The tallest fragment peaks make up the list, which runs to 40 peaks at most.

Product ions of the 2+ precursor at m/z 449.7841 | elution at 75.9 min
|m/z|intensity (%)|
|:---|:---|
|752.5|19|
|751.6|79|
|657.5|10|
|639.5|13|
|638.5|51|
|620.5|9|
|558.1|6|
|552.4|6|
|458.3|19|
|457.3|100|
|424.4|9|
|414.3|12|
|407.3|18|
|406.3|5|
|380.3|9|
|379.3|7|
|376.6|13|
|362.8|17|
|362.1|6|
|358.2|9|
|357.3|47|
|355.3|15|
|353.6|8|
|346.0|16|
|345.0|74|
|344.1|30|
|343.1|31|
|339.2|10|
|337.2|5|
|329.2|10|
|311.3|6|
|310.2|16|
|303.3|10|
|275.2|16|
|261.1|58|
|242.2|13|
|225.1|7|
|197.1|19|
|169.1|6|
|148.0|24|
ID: LKSIPVLE
How sure: 0.99
Modified residues: none
Molecular formula: C42H75N9O12
Share of listed intensity explained: 52%
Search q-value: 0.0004
What each peak is:
148.0: y1
261.1: y2
457.3: y4
657.5: y6
242.2: b2
329.2: b3
638.5: b6
751.6: b7
552.4: y5-H2O
225.1: b2-NH3
424.4: b4-H2O
620.5: b6-H2O
414.3: a4
458.3: y4 iso1
639.5: b6 iso1
752.5: b7 iso1

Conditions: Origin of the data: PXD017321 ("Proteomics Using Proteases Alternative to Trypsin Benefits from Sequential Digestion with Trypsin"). The origin of the sample is Schizosaccharomyces pombe OY26. Mass spectrometer: LTQ Orbitrap Elite. Fragmentation method: CID. MS2 resolution: low (0.5 m/z tolerance).